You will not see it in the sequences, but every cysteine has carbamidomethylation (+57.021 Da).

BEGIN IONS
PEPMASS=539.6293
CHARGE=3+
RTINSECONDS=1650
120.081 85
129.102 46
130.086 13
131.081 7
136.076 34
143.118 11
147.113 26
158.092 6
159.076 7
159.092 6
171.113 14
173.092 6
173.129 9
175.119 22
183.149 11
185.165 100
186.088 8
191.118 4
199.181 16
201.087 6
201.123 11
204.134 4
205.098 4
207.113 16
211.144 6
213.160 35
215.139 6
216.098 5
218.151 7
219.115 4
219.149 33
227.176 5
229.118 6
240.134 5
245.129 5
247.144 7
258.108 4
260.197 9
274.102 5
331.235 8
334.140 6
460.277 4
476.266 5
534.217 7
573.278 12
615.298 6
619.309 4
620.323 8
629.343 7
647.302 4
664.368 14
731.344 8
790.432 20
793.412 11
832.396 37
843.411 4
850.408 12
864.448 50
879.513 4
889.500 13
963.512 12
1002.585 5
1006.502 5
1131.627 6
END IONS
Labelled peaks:
147.11  y1 +K
620.32  y5
790.43  y7 +GL
889.50  y8 +V
1002.59  y9 +I
1131.63  y10 +E
171.11  b2 +LG
615.30  b6
129.10  y1-H2O
130.09  y1-NH3
143.12  a2
Possible sequences:
1. LGDTVEIVGLSEEKK 90%
PTMs: none
Formula: C70H121N17O26
Theoretical neutral mass: 1615.8669 Da
Mass error: -0.5 ppm
Bonds covered: 7 of 14
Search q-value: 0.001
Precursor neutral mass: 1615.866 Da

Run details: For digestion, trypsin was used. Instrument: Q Exactive HF, HCD.